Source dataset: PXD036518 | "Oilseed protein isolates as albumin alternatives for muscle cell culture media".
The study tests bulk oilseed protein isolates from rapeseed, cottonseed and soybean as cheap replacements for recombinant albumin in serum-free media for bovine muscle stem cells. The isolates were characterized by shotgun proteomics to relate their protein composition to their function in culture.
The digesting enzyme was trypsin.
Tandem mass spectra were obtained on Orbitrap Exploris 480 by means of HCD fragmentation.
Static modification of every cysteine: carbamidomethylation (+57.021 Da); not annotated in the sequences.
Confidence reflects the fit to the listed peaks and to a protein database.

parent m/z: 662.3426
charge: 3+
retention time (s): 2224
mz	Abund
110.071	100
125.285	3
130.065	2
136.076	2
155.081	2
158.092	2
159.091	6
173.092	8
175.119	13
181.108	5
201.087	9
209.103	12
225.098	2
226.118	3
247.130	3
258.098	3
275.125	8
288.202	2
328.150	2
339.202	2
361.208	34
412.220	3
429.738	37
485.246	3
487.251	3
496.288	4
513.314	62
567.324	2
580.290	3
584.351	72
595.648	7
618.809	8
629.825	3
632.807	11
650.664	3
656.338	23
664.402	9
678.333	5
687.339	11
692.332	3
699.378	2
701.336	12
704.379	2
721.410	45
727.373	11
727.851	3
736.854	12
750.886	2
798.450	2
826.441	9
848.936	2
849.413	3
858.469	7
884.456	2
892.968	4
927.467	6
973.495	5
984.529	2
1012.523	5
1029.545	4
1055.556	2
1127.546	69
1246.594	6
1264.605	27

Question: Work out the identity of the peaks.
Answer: 175.119 = y1 +R | 288.202 = y2 +L | 513.314 = y4 +PQ | 584.351 = y5 +A | 721.410 = y6 +H | 361.208 = y6^2 | 858.469 = y7 +H | 429.738 = y7^2 | 973.495 = y8 +D | 487.251 = y8^2 | 580.290 = y9^2 +W | 629.825 = y10^2 +V | 750.886 = y12^2 +IE | 892.968 = y15^2 +AGR | 595.648 = y15^3 | 201.087 = b2 +AE | 485.246 = b5 +AGR | 727.373 = b7 +IE | 826.441 = b8 +V | 1012.523 = b9 +W | 1127.546 = b10 +D | 1264.605 = b11 +H | 632.807 = b11^2 | 701.336 = b12^2 +H | 736.854 = b13^2 +A | 849.413 = b15^2 +PQ | 158.092 = y1-17 | 496.288 = y4-17 | 567.324 = y5-17 | 704.379 = y6-17 | 848.936 = y14-17^2 | 884.456 = y15-17^2 | 1246.594 = b11-18 | 692.332 = b12-18^2 | 727.851 = b13-18^2 | 173.092 = a2 | 699.378 = a7 | 798.450 = a8 | 984.529 = a9 | 656.338 = precursor-18^3 | 181.108 = int(HA-28) | 209.103 = int(HA) | 226.118 = int(PQ) | 247.130 = int(HH-28) | 275.125 = int(HH) | 339.202 = int(PQL) | 110.071 = immonium H | 159.091 = immonium W

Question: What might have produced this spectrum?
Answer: AEAGRIEVWDHHAPQLR 99%